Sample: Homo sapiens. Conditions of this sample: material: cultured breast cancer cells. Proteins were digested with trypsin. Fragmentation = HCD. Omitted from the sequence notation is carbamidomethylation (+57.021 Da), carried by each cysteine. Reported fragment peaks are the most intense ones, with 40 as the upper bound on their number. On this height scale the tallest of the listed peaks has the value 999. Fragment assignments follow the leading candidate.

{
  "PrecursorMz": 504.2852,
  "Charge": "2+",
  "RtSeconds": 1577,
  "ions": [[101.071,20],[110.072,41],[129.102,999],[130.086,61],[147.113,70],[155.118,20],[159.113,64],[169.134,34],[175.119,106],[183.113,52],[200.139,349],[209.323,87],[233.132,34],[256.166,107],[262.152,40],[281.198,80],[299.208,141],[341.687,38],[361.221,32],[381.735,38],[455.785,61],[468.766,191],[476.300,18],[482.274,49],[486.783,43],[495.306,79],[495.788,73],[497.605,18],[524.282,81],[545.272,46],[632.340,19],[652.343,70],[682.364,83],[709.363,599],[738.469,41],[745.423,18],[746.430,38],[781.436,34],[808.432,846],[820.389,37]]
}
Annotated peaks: y1 175.119, y2 262.152, y3 361.221, y4 524.282, y5 652.343, y6 709.363, y7 808.432, y8^2 468.766, b2 200.139, b3 299.208, b2-NH3 183.113, b3-H2O 281.198, Q immonium 101.071
Proposed sequence: AKVGQYVSR
Estimated probability: 99%
Intensity explained: 54%; Bond coverage: 8 of 8; From protein: Serine/threonine-protein kinase ULK3 (ULK3, Q6PHR2); Measured neutral mass: 1006.556 Da